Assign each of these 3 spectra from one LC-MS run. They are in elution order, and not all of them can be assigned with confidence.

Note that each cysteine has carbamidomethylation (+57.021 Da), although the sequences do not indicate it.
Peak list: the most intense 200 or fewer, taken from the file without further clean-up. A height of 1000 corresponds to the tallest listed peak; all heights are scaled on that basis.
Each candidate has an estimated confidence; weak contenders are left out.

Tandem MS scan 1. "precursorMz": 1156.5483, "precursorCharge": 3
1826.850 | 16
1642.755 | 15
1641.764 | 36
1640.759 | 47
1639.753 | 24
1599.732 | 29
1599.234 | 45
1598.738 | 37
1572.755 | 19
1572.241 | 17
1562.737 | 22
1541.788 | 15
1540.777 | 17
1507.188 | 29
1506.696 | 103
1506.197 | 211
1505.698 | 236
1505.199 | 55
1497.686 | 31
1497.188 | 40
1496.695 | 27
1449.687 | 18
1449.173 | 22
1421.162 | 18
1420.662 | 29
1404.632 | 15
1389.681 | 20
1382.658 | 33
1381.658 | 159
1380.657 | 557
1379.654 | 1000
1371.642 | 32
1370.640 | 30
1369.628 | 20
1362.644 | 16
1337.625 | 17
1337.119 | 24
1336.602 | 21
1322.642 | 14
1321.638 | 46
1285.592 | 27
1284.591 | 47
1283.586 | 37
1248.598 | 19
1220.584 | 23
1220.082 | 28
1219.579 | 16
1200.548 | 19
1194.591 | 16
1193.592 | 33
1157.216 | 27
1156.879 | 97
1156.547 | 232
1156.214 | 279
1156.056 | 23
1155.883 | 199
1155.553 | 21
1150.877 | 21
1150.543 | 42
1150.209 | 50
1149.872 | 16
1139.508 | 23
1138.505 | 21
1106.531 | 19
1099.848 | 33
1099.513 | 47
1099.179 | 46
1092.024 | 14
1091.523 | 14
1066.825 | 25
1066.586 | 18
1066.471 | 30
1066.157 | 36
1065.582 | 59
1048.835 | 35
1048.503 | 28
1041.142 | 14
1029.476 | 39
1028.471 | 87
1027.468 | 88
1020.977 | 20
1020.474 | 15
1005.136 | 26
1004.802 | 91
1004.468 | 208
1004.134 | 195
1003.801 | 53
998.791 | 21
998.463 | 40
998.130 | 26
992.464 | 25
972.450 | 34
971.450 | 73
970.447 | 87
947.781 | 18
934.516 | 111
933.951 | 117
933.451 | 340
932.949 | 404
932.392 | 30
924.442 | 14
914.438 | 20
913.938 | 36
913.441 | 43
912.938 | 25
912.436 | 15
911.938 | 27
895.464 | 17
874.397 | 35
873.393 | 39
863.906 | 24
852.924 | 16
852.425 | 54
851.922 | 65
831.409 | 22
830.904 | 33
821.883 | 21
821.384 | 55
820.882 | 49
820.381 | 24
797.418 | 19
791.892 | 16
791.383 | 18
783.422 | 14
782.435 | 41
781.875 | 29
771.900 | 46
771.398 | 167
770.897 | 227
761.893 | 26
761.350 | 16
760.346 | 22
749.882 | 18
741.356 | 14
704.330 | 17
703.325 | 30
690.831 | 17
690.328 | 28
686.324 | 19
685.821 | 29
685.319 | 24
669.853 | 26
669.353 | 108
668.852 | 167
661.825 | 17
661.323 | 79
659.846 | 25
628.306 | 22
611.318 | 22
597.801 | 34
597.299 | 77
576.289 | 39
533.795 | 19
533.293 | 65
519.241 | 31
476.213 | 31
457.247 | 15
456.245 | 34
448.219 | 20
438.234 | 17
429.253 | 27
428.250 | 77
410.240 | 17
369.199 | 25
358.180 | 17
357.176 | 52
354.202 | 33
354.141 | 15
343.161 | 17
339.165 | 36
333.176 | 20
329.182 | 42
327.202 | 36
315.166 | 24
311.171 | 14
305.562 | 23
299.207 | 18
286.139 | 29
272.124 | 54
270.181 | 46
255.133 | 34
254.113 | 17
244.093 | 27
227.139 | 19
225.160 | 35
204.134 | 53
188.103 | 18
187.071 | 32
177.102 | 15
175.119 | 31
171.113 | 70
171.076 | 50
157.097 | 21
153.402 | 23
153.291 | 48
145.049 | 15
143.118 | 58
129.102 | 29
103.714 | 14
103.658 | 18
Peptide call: not identified

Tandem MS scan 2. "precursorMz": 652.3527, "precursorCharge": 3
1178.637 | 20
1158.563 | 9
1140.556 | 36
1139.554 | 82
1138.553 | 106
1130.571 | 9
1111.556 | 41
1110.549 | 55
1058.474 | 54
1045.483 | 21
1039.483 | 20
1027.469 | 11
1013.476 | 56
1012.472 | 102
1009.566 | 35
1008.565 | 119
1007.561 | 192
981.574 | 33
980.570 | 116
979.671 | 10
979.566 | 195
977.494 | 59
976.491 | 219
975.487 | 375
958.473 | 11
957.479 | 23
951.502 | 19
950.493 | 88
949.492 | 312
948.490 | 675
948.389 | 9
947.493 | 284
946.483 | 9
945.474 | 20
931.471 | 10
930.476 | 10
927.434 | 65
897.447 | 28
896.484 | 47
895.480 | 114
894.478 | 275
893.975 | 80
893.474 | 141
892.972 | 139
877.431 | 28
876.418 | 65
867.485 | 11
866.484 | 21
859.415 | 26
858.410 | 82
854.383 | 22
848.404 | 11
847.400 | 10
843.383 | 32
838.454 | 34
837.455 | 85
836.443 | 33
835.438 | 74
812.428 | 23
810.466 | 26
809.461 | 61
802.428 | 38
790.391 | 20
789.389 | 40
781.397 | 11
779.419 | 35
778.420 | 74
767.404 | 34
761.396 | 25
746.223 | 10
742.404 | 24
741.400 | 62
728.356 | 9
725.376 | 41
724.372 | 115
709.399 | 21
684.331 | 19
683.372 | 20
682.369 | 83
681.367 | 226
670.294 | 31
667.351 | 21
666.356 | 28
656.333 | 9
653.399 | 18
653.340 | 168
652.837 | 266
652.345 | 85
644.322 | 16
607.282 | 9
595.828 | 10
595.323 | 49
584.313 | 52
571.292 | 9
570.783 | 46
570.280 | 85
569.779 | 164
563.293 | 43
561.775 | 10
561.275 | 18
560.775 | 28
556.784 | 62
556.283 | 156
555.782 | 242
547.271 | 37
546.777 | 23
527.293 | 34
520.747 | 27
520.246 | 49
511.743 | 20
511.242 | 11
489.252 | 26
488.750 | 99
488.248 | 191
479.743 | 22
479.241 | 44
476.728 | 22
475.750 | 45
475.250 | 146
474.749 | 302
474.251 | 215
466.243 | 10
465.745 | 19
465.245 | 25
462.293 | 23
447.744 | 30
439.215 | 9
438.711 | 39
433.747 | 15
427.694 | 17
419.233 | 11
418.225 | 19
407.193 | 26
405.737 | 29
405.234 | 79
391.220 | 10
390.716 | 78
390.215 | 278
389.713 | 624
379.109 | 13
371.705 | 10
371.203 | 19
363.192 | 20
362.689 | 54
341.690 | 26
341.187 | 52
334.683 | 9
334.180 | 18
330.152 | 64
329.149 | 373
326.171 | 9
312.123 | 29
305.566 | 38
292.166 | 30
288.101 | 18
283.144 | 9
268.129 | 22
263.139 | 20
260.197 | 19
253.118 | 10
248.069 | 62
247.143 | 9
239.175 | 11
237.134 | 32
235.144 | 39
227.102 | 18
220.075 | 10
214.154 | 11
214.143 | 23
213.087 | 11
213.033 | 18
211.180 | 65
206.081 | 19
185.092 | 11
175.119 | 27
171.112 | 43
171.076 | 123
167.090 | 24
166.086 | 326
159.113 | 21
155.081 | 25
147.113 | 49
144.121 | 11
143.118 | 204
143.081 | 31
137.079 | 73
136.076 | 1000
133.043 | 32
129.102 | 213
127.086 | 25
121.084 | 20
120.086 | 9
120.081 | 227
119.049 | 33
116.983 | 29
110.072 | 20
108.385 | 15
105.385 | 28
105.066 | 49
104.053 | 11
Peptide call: GIPVRGEQGIP(ox)GPPGPTGPR
ID confidence: 90%
Fragment ions:
| m/z | ion |
|---|---|
| 175.12 | y1 |
| 527.29 | y5 |
| 584.31 | y6 |
| 681.37 | y7 |
| 341.19 | y7^2+ |
| 778.42 | y8 |
| 389.71 | y8^2+ |
| 835.44 | y9 |
| 418.23 | y9^2+ |
| 948.49 | y10 |
| 474.75 | y10^2+ |
| 892.97 | y18^2+ |
| 171.11 | b2 |
| 709.40 | b7 |
| 837.46 | b8 |
| 894.48 | b9 |
| 447.74 | b9^2+ |
| 1007.56 | b10 |
| 761.40 | y8-NH3 |
| 930.48 | y10-H2O |
| 143.12 | a2 |
| 809.46 | a8 |
| 866.48 | a9 |
| 979.57 | a10 |
| 268.13 | P(ox)GP internal |
| 667.35 | PVRGEQ internal |
| 144.12 | a2 isotope |
| 341.69 | y7^2+ isotope |
| 390.22 | y8^2+ isotope |
| 390.72 | y8^2+ 2nd isotope |
| 391.22 | y8^2+ 3rd isotope |
| 475.25 | y10^2+ isotope |
| 475.75 | y10^2+ 2nd isotope |
| 682.37 | y7 isotope |
| 683.37 | y7 2nd isotope |
| 779.42 | y8 isotope |
| 810.47 | a8 isotope |
| 836.44 | y9 isotope |
| 838.45 | b8 isotope |
| 867.49 | a9 isotope |
| 893.47 | y18^2+ isotope |
| 893.98 | y18^2+ 2nd isotope |
| 895.48 | b9 isotope |
| 896.48 | b9 2nd isotope |
| 931.47 | y10-H2O isotope |
| 949.49 | y10 isotope |
| 950.49 | y10 2nd isotope |
| 951.50 | y10 3rd isotope |
| 980.57 | a10 isotope |
| 981.57 | a10 2nd isotope |
| 1008.57 | b10 isotope |
| 1009.57 | b10 2nd isotope |

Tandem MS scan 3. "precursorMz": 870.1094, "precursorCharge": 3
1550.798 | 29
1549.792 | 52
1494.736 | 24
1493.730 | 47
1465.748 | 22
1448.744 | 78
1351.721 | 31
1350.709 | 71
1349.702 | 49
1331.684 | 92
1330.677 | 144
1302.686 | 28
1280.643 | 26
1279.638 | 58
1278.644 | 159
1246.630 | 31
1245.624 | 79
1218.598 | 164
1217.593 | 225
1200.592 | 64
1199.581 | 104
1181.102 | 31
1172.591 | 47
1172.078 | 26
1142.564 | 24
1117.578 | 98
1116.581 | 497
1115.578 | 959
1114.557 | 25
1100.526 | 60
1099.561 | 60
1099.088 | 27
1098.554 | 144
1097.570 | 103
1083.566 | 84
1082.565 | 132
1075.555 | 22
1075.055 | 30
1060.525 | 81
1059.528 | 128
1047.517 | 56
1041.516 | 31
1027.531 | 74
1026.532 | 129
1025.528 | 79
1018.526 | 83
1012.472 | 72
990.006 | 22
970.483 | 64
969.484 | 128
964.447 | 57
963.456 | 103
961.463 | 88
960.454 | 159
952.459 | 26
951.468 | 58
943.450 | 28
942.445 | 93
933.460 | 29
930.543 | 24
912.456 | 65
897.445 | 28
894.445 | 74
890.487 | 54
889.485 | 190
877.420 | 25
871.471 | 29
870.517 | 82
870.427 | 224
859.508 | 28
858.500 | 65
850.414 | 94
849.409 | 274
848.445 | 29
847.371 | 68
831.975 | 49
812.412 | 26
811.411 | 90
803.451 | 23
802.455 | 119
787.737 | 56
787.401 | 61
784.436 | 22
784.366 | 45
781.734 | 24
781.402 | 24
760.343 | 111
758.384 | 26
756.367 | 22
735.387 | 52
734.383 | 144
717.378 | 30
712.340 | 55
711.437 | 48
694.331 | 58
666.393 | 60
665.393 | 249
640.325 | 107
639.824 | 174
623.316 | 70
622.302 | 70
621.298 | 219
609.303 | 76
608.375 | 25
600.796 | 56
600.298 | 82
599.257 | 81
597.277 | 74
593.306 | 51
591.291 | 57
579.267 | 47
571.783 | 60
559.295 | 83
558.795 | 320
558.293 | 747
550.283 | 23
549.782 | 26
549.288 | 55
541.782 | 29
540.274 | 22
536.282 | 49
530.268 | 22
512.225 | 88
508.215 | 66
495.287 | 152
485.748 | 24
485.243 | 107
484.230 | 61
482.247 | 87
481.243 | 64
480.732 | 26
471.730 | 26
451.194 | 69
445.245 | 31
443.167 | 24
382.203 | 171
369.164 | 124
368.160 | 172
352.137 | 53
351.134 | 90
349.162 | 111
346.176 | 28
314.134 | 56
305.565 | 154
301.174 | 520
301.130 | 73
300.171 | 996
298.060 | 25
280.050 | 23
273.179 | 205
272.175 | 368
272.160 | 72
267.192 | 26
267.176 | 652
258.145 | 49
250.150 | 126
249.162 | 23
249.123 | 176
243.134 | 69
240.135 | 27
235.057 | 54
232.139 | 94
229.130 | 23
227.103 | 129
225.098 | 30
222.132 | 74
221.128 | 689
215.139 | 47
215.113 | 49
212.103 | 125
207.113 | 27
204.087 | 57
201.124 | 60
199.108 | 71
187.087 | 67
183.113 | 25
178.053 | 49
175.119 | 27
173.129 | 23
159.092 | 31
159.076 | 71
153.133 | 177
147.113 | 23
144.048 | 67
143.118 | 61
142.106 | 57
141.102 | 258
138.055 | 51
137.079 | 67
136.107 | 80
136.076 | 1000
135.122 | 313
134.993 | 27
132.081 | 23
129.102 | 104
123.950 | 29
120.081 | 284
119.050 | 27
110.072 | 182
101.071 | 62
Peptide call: TFPNHYSIVTGLYPESHGIIDNK(+6)
ID confidence: 99%
Fragment ions:
| m/z | ion |
|---|---|
| 153.13 | y1 |
| 267.18 | y2 |
| 382.20 | y3 |
| 495.29 | y4 |
| 608.38 | y5 |
| 665.39 | y6 |
| 802.46 | y7 |
| 889.49 | y8 |
| 445.25 | y8^2+ |
| 1018.53 | y9 |
| 1115.58 | y10 |
| 558.29 | y10^2+ |
| 1278.64 | y11 |
| 639.82 | y11^2+ |
| 1448.74 | y13 |
| 1549.79 | y14 |
| 1075.06 | y19^2+ |
| 787.40 | y21^3+ |
| 249.12 | b2 |
| 346.18 | b3 |
| 597.28 | b5 |
| 760.34 | b6 |
| 847.37 | b7 |
| 960.45 | b8 |
| 480.73 | b8^2+ |
| 1059.53 | b9 |
| 530.27 | b9^2+ |
| 1217.59 | b11 |
| 609.30 | b11^2+ |
| 1330.68 | b12 |
| 1493.73 | b13 |
| 135.12 | y1-H2O |
| 136.11 | y1-NH3 |
| 250.15 | y2-NH3 |
| 784.44 | y7-H2O |
| 1097.57 | y10-H2O |
| 1098.55 | y10-NH3 |
| 549.29 | y10-H2O^2+ |
| 549.78 | y10-NH3^2+ |
| 1245.62 | y22-NH3^2+ |
| 579.27 | b5-H2O |
| 942.45 | b8-H2O |
| 471.73 | b8-H2O^2+ |
| 1041.52 | b9-H2O |
| 1142.56 | b10-H2O |
| 571.78 | b10-H2O^2+ |
| 1199.58 | b11-H2O |
| 600.30 | b11-H2O^2+ |
| 963.46 | b17-H2O^2+ |
| 221.13 | a2 |
| 1302.69 | a12 |
| 1465.75 | a13 |
| 159.08 | TG internal |
| 173.13 | SI-CO internal |
| 183.11 | SI-H2O internal |
| 199.11 | PE-CO internal |
| 201.12 | SI internal |
| 212.10 | PN internal |
| 225.10 | SH internal |
| 227.10 | PE internal |
| 240.14 | VTG-H2O internal |
| 258.15 | VTG internal |
| 272.16 | TGL internal |
| 301.13 | HY internal |
| 314.13 | PES internal |
| 349.16 | PNH internal |
| 451.19 | PESH internal |
| 508.22 | PESHG internal |
| 512.23 | PNHY internal |
| 599.26 | PNHYS internal |
| 621.30 | PESHGI internal |
| 712.34 | PNHYSI internal |
| 110.07 | Imm-H |
| 120.08 | Imm-F |
| 136.08 | Imm-Y |
| 137.08 | Imm-Y isotope |
| 222.13 | a2 isotope |
| 550.28 | y10-NH3^2+ isotope |
| 558.80 | y10^2+ isotope |
| 559.30 | y10^2+ 2nd isotope |
| 600.80 | b11-H2O^2+ isotope |
| 622.30 | PESHGI internal isotope |
| 640.33 | y11^2+ isotope |
| 666.39 | y6 isotope |
| 787.74 | y21^3+ isotope |
| 803.45 | y7 isotope |
| 890.49 | y8 isotope |
| 943.45 | b8-H2O isotope |
| 961.46 | b8 isotope |
| 1060.53 | b9 isotope |
| 1075.56 | y19^2+ isotope |
| 1099.56 | y10-NH3 isotope |
| 1116.58 | y10 isotope |
| 1117.58 | y10 2nd isotope |
| 1200.59 | b11-H2O isotope |
| 1218.60 | b11 isotope |
| 1279.64 | y11 isotope |
| 1280.64 | y11 2nd isotope |
| 1331.68 | b12 isotope |
| 1494.74 | b13 isotope |
| 1550.80 | y14 isotope |

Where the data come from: Sampled organism(s): Mus musculus. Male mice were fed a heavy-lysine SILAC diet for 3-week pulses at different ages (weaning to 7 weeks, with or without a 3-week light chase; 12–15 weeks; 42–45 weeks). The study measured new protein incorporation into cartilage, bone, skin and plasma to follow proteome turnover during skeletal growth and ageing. Bone/cartilage: DTT/IAA, 4 M GuHCl, trypsin; plasma and cryomilled skin: urea/SDS extraction, methanol/chloroform precipitation, trypsin; C18 SPE. Nano-LC (50 cm EASY-Spray, 60 min gradient) on Orbitrap Fusion Lumos or Q Exactive HF. Conditions of this sample: treatment: pulsed SILAC heavy lysine diet. Cleavage enzyme: trypsin. Acquired with HCD fragmentation.